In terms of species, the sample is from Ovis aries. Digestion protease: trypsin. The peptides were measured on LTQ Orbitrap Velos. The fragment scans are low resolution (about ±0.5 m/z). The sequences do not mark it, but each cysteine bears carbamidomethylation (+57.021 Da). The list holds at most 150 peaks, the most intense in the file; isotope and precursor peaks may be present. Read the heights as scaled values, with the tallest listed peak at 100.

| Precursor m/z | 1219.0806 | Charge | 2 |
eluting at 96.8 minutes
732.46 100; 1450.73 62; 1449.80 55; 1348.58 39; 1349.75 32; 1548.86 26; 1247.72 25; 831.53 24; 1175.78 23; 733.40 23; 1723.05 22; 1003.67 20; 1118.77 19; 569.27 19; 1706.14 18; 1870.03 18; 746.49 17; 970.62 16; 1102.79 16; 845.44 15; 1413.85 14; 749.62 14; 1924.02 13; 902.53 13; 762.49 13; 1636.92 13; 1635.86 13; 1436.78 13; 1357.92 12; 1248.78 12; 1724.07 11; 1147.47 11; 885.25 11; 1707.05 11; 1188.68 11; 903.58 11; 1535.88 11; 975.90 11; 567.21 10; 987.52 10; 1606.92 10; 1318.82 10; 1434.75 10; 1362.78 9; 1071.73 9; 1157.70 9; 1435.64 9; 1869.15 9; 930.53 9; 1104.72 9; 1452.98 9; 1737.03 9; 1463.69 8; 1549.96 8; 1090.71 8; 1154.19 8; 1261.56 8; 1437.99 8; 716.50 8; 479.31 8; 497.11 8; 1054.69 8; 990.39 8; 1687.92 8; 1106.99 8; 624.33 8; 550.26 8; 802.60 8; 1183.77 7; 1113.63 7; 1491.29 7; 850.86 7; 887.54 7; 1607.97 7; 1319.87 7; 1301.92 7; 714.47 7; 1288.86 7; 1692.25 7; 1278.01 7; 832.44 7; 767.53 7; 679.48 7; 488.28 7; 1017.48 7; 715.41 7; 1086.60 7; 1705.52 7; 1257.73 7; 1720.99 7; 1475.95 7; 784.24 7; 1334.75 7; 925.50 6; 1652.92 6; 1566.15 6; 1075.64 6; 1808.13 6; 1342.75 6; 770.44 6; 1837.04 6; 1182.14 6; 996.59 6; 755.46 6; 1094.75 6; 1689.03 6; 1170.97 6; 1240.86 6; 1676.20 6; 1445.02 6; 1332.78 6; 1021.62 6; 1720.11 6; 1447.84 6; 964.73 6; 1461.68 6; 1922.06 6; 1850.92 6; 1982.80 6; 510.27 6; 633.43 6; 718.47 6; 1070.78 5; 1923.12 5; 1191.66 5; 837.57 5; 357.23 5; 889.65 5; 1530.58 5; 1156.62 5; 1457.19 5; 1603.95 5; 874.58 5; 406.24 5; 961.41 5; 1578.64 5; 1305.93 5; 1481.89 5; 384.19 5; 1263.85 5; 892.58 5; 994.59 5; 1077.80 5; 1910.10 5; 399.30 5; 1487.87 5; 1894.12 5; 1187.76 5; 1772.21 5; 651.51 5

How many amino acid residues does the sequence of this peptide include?
Residues: 22.

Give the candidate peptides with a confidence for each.
SQVSLSLSSVTTEDTAVYYCAR
Chance of being right: 99%

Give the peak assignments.
| m/z | ion |
|---|---|
| 406.24 | y3 |
| 569.27 | y4 |
| 714.47 | y5-H2O |
| 716.50 | y12-H2O++ |
| 732.46 | y5 |
| 733.40 | y5 isotope |
| 802.60 | b8 |
| 831.53 | y6 |
| 832.44 | y6 isotope |
| 889.65 | b9 |
| 902.53 | y7 |
| 970.62 | b10-H2O |
| 1003.67 | y8 |
| 1071.73 | b11-H2O |
| 1102.79 | y20-H2O++ |
| 1118.77 | y9 |
| 1175.78 | y21++ |
| 1247.72 | y10 |
| 1248.78 | y10 isotope |
| 1348.58 | y11 |
| 1349.75 | y11 isotope |
| 1434.75 | b14 |
| 1435.64 | b14 isotope |
| 1449.80 | y12 |
| 1450.73 | y12 isotope |
| 1535.88 | b15 |
| 1548.86 | y13 |
| 1549.96 | y13 isotope |
| 1606.92 | b16 |
| 1607.97 | b16 isotope |
| 1635.86 | y14 |
| 1636.92 | y14 isotope |
| 1687.92 | b17-H2O |
| 1706.14 | b17 |
| 1707.05 | b17 isotope |
| 1723.05 | y15 |
| 1724.07 | y15 isotope |
| 1869.15 | b18 |